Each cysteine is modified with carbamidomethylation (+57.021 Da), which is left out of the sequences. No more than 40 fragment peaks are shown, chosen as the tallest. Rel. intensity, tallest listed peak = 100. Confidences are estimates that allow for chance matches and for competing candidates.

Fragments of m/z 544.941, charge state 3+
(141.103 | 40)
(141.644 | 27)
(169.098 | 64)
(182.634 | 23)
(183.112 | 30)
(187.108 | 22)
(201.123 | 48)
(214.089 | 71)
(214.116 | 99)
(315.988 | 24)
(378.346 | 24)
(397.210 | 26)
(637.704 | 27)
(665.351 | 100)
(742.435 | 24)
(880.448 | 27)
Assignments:
ion	m/z
a_2+	201.123
y_9++	397.210
y_7+	665.351
y_10+	880.448
Hits:
1) EVDVAPAASGAPHAAGGR - 60%
Precursor neutral mass: 1631.801 Da

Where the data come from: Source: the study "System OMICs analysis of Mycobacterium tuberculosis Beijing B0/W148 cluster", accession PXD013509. Taxon: Mycobacterium tuberculosis. Conditions of this sample: material: cells; medium: Middlebrook 7H9 with OADC; extract: whole-cell lysate, in-gel trypsin digest. Cleavage enzyme: trypsin. Measured on Q Exactive.